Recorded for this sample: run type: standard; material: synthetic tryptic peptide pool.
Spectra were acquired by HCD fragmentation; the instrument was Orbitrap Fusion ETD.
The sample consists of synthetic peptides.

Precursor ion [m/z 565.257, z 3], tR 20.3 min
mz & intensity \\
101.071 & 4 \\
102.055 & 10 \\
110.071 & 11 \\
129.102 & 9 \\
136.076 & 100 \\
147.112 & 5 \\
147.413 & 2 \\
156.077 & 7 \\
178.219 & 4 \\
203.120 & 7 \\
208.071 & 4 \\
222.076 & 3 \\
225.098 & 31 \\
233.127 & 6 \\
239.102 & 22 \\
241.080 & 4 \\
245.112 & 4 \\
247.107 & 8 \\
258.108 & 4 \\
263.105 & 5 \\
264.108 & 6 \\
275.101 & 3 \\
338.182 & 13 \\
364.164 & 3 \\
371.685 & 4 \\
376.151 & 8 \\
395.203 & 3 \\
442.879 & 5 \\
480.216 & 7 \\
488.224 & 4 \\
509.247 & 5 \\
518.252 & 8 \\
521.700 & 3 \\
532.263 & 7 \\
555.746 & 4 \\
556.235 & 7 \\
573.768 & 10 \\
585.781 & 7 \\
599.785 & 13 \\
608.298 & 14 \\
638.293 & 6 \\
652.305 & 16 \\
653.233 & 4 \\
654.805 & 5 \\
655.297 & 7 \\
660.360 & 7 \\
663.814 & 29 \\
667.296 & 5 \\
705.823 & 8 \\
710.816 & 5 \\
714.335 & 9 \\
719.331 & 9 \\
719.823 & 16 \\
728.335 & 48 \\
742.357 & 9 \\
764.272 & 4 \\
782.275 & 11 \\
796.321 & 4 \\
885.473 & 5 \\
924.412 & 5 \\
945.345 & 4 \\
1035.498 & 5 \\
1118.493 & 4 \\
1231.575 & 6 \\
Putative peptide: SHLGHKPYDYQEYG
Certainty: 99%
Close rivals: nothing close
Mods: none
Theoretical neutral mass: 1692.7532 Da
Cleavages seen: 9 of 13
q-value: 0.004
Termini: one end was not made by the enzyme
Assignments: 136.08 (imm Y) | 728.34 (b12 2+) | 225.10 (b2) | 663.81 (b11 2+) | 239.10 (y2) | 719.82 (b12-NH3 2+) | 599.79 (b10 2+) | 338.18 (b3) | 110.07 (imm H) | 102.06 (imm E) | 719.33 (b12-H2O 2+) | 376.15 (int PYD) | 518.25 (b9 2+) | 655.30 (b11-NH3 2+) | 532.26 (b5) | 660.36 (b6) | 654.81 (b11-H2O 2+) | 1035.50 (b9) | 509.25 (b9-H2O 2+) | 258.11 (int QE) | 101.07 (imm Q) | 796.32 (int PYDYQE) | 395.20 (b4)